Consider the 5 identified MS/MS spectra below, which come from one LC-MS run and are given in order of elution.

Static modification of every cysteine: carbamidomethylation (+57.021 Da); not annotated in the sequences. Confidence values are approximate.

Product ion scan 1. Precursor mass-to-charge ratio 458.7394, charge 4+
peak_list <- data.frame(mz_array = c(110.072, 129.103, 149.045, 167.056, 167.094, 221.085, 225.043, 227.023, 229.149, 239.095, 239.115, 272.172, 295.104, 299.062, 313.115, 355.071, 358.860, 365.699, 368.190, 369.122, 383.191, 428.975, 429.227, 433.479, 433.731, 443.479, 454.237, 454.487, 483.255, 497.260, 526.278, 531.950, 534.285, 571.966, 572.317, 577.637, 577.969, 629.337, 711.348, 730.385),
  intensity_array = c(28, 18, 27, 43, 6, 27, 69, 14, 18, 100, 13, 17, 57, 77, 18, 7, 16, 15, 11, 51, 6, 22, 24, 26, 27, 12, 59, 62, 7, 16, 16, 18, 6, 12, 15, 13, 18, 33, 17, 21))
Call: THRPWSLSHTGDGKPR [0.99]
Molecular formula: C79H122N28O23; From protein: Glycerophosphodiester phosphodiesterase 1 (GDE1, Q9NZC3); Taxon: Homo sapiens; Order not fixed by the main ion series: R3-S6, L7-S8, G13-K14, P15-R16
Marked peaks: {"y2": 272.172, "y4^2+": 229.149, "y5": 572.317, "y6": 629.337, "y7": 730.385, "y7^2+": 365.699, "y10^2+": 534.285, "y14^3+": 531.950, "y15^3+": 577.637, "y15^4+": 433.479, "b2": 239.115, "b6^2+": 383.191, "b8^2+": 483.255, "b9^3+": 368.190, "precursor-H2O^4+": 454.237, "precursor-NH3^4+": 454.487, "imm(H)": 110.072, "y15^4+ isotope": 433.731, "y15^3+ isotope": 577.969}

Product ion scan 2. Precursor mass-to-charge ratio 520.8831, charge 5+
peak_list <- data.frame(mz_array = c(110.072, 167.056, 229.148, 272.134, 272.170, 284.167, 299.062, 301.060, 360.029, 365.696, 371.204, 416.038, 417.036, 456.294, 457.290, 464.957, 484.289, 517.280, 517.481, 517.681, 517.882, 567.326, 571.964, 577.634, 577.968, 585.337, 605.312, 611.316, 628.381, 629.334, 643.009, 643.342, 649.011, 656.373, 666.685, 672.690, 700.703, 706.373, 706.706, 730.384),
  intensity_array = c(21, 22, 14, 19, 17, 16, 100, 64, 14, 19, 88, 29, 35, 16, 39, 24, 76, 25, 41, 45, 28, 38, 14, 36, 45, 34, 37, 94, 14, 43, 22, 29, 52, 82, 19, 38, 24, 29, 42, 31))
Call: RDVITALTHRPWSLSHTGDGKPR [0.99]
Molecular formula: C113H182N38O33; From protein: Glycerophosphodiester phosphodiesterase 1 (GDE1, Q9NZC3); Taxon: Homo sapiens; Order not fixed by the main ion series: R1-D2, H9-H16, G18-D19, G20-K21, P22-R23
Marked peaks: {"y2": 272.170, "y4": 457.290, "y4^2+": 229.148, "y6": 629.334, "y7": 730.384, "y7^2+": 365.696, "y15^3+": 577.634, "y16^3+": 611.316, "y17^3+": 649.011, "y18^3+": 672.690, "y19^3+": 706.373, "b2": 272.134, "b3": 371.204, "b4": 484.289, "b5": 585.337, "b6": 656.373, "b5-H2O": 567.326, "b5-H2O^2+": 284.167, "a4": 456.294, "a6": 628.381, "precursor-H2O^5+": 517.280, "precursor-NH3^5+": 517.481, "imm(H)": 110.072, "precursor-NH3^5+ isotope": 517.681, "precursor-NH3^5+ 2nd isotope": 517.882, "y15^3+ isotope": 577.968, "y19^3+ isotope": 706.706}

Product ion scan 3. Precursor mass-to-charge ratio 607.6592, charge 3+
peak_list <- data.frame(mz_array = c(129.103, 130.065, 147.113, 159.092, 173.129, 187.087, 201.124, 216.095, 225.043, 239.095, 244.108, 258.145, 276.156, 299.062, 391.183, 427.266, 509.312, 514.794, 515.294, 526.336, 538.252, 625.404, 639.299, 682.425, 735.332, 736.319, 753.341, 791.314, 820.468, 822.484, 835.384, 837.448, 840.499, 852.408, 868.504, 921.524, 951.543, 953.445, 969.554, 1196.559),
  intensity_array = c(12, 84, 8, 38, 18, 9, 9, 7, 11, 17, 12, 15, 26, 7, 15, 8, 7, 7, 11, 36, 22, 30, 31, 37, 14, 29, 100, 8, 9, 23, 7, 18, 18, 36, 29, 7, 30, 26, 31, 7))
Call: KGIQVVGWTVNTFDEK [0.99]
Molecular formula: C83H129N21O25; From protein: Glycerophosphodiester phosphodiesterase 1 (GDE1, Q9NZC3); Taxon: Homo sapiens; Order not fixed by the main ion series: K1-Q4
Marked peaks: {"y1": 147.113, "y2": 276.156, "y3": 391.183, "y4": 538.252, "y5": 639.299, "y6": 753.341, "y7": 852.408, "y10": 1196.559, "b4": 427.266, "b5": 526.336, "b6": 625.404, "b7": 682.425, "b8": 868.504, "b9": 969.554, "y1-H2O": 129.103, "y2-H2O": 258.145, "y3-H2O^2+": 187.087, "y6-H2O": 735.332, "y6-NH3": 736.319, "y7-NH3": 835.384, "b5-NH3": 509.312, "b9-H2O": 951.543, "int(TV-CO)": 173.129, "int(TV)": 201.124, "int(GW)": 244.108, "imm(W)": 159.092}

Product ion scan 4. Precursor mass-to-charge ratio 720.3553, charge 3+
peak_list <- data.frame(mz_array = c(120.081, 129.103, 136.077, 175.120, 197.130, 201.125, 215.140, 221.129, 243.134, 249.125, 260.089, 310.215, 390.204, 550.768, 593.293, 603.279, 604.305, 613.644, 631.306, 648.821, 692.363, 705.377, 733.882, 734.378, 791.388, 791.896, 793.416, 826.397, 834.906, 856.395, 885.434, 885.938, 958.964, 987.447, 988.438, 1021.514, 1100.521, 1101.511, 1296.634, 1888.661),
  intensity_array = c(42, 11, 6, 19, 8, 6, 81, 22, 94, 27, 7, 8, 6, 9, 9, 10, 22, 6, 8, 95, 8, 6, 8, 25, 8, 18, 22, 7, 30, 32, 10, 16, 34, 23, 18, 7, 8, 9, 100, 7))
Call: IEFTSDGIPVLMHDNTVDR [0.99]
Molecular formula: C93H147N25O32S; From protein: Glycerophosphodiester phosphodiesterase 1 (GDE1, Q9NZC3); Taxon: Homo sapiens; Order not fixed by the main ion series: I1-E2, P9-V10, H13-D14, N15-T16, V17-D18
Marked peaks: {"y1": 175.120, "y5": 604.305, "y7": 856.395, "y8": 987.447, "y9": 1100.521, "y9^2+": 550.768, "y11": 1296.634, "y11^2+": 648.821, "y12^2+": 705.377, "y13^2+": 733.882, "y14^2+": 791.388, "y15^2+": 834.906, "y16^2+": 885.434, "y17^2+": 958.964, "b2": 243.134, "b3": 390.204, "b16^2+": 885.938, "b15-H2O^2+": 826.397, "a2": 215.140, "int(PV)": 197.130, "int(TV)": 201.125, "int(FT-CO)": 221.129, "int(FT)": 249.125, "int(SDG)": 260.089, "int(IPV)": 310.215, "imm(F)": 120.081}

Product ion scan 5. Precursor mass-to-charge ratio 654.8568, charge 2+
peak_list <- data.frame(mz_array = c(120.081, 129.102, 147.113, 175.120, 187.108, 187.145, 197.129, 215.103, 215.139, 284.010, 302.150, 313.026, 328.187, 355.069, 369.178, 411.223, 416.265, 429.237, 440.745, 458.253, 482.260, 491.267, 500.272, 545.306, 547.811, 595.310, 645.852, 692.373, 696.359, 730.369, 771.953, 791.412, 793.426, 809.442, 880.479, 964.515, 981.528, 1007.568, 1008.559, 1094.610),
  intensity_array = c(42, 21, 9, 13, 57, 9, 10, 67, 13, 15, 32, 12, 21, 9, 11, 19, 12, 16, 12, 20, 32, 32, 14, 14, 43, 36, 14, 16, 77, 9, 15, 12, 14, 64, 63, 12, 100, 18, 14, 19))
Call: DVITALTHRPW [0.99]
Molecular formula: C60H93N17O16; From protein: Glycerophosphodiester phosphodiesterase 1 (GDE1, Q9NZC3); Taxon: Homo sapiens; Order not fixed by the main ion series: D1-V2, P10-W11
Marked peaks: {"y2": 302.150, "y3": 458.253, "y4": 595.310, "y5": 696.359, "y6": 809.442, "y7": 880.479, "y7^2+": 440.745, "y8": 981.528, "y8^2+": 491.267, "y9": 1094.610, "y9^2+": 547.811, "b2": 215.103, "b3": 328.187, "b4": 429.237, "b5": 500.272, "b9": 1007.568, "b4-H2O": 411.223, "b5-H2O": 482.260, "a2": 187.108, "precursor-H2O^2+": 645.852, "int(IT-CO)": 187.145, "int(IT-H2O)": 197.129, "int(IT)": 215.139}

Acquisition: Source species: Homo sapiens. Fragmentation was carried out by HCD.